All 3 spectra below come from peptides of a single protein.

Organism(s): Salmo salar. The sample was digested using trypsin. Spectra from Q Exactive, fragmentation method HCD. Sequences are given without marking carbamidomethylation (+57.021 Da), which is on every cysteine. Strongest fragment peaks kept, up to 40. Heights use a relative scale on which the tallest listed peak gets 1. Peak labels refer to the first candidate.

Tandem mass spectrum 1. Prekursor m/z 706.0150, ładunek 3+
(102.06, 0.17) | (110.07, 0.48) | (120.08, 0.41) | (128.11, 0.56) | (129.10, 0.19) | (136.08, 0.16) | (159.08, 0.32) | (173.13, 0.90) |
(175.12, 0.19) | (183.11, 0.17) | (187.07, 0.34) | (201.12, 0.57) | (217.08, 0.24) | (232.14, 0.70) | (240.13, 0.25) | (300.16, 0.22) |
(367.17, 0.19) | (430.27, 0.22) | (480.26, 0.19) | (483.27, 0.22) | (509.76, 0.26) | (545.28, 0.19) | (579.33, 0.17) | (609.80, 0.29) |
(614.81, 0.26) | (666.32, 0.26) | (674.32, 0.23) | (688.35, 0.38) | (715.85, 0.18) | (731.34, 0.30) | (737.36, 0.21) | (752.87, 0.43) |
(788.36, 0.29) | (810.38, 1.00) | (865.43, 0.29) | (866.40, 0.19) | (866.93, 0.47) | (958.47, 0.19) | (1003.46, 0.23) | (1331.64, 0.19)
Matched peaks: 175.12 [y(1)] | 232.14 [y(2)] | 737.36 [y(6)] | 866.40 [y(7)] | 1003.46 [y(8)] | 1331.64 [y(11)] | 666.32 [y(11) 2+] | 715.85 [y(12) 2+] | 865.43 [y(15) 2+] | 958.47 [y(17) 2+] | 201.12 [b(2)] | 183.11 [b(2)-H2O] | 240.13 [b(3)-H2O] | 173.13 [a(2)] | 159.08 [TG internal] | 187.07 [GE internal] | 300.16 [GEL internal] | 102.06 [imm. E] | 110.07 [imm. H] | 136.08 [imm. Y]
ID: VTGEGELVSIQHEYNIDGR, probability 99%

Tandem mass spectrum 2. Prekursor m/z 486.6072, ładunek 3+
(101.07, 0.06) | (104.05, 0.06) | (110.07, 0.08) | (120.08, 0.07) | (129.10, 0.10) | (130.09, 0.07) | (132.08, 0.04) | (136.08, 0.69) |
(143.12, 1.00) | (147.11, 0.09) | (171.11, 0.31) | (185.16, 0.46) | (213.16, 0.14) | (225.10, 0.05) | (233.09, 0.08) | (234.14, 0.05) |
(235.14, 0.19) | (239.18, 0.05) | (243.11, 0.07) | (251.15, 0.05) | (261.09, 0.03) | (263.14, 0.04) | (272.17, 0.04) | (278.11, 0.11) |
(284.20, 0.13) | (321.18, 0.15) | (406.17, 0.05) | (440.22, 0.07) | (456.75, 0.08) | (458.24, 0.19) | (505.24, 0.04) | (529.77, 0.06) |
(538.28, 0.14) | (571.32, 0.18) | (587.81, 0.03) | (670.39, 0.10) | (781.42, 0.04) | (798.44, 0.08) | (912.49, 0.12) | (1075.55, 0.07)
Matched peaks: 147.11 [y(1)] | 234.14 [y(2)] | 321.18 [y(3)] | 458.24 [y(4)] | 571.32 [y(5)] | 670.39 [y(6)] | 798.44 [y(7)] | 912.49 [y(8)] | 456.75 [y(8) 2+] | 1075.55 [y(9)] | 538.28 [y(9) 2+] | 587.81 [y(10) 2+] | 171.11 [b(2)] | 284.20 [b(3)] | 129.10 [y(1)-H2O] | 130.09 [y(1)-NH3] | 440.22 [y(4)-H2O] | 781.42 [y(7)-NH3] | 529.77 [y(9)-NH3 2+] | 143.12 [a(2)] | 185.16 [LV-CO internal] | 213.16 [LV internal] | 225.10 [HS internal] | 235.14 [VY-CO internal] | 243.11 [NQ internal] | 251.15 [LH internal] | 263.14 [VY internal] | 278.11 [YN internal] | 406.17 [YNQ internal] | 505.24 [VYNQ internal] | 101.07 [imm. Q] | 110.07 [imm. H] | 136.08 [imm. Y]
ID: GLLVYNQVLHSSK, probability 99%

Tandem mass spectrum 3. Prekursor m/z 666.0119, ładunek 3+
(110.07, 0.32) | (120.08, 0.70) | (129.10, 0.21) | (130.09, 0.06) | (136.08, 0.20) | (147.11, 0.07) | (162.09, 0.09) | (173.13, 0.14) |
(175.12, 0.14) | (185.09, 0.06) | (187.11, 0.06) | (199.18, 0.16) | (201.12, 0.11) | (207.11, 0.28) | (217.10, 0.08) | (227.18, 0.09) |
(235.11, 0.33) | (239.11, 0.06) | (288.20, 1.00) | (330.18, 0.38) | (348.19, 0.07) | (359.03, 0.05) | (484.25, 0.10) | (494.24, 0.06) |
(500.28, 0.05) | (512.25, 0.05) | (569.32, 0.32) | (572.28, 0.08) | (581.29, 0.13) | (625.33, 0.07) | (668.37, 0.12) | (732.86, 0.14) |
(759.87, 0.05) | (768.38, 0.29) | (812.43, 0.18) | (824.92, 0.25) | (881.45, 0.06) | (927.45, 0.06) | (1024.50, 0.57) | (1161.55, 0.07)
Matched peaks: 175.12 [y(1)] | 288.20 [y(2)] | 500.28 [y(4)] | 668.37 [y(6)] | 812.43 [y(8)] | 927.45 [y(9)] | 1024.50 [y(10)] | 1161.55 [y(11)] | 581.29 [y(11) 2+] | 732.86 [y(14) 2+] | 768.38 [y(15) 2+] | 824.92 [y(16) 2+] | 881.45 [y(17) 2+] | 235.11 [b(2)] | 348.19 [b(3)] | 572.28 [y(11)-H2O 2+] | 759.87 [y(15)-NH3 2+] | 217.10 [b(2)-H2O] | 330.18 [b(3)-H2O] | 207.11 [a(2)] | 173.13 [SI-CO internal] | 185.09 [SP internal] | 199.18 [IL-CO internal] | 201.12 [SI internal] | 227.18 [IL internal] | 239.11 [TH internal] | 110.07 [imm. H] | 120.08 [imm. F]
ID: FSILATTTHPDGSPAPDLR, probability 99%

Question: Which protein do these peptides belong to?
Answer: Complement C4 (LOC106612870, A0A1S3T028).